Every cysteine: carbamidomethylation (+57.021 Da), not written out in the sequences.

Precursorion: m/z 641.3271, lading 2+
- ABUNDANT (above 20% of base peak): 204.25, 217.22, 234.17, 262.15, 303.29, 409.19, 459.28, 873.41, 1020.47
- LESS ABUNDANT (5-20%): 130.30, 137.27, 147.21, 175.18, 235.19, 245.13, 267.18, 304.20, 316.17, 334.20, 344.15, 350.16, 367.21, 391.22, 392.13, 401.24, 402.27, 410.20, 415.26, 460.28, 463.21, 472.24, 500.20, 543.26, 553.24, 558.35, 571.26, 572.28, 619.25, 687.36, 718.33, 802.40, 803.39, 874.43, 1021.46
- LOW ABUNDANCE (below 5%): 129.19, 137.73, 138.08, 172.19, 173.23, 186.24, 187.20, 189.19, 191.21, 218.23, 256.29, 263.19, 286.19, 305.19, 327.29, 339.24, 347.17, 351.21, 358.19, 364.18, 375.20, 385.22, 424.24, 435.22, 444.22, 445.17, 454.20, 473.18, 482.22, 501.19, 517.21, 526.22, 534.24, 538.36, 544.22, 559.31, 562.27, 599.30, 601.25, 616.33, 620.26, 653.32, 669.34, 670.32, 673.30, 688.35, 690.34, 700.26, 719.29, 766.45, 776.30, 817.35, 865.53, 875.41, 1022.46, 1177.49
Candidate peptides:
1. NFFADEVGVVGK | 99%
Modifications: none
Chemical formula: C59H88N14O18
Monoisotopic mass: 1280.6401 Da
Error: -0.4 ppm
Share of listed intensity explained: 55%
Backbone bonds with an ion: 10 of 11
Neutral mass: 1280.640 Da
Residues the ladder does not order: N1-F2
Assignments:
m/z 147.21: y1
m/z 204.25: y2
m/z 234.17: a2
m/z 245.13: b2-NH3
m/z 262.15: b2
m/z 286.19: y3-NH3
m/z 303.29: y3
m/z 385.22: y4-NH3
m/z 391.22: b3-H2O
m/z 392.13: b3-NH3
m/z 402.27: y4
m/z 409.19: b3
m/z 410.20: b3 iso1
m/z 459.28: y5
m/z 460.28: y5 iso1
m/z 463.21: b4-NH3
m/z 558.35: y6
m/z 559.31: y6 iso1
m/z 670.32: y7-NH3
m/z 687.36: y7
m/z 688.35: y7 iso1
m/z 802.40: y8
m/z 803.39: y8 iso1
m/z 873.41: y9
m/z 874.43: y9 iso1
m/z 1020.47: y10
m/z 1021.46: y10 iso1

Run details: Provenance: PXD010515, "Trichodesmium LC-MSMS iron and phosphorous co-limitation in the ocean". organism=Trichodesmium erythraeum IMS101. Conditions of this sample: strain: IMS101. Digestion was done with trypsin. MS/MS acquired on Orbitrap Fusion. MS2 resolution: low (0.5 m/z tolerance).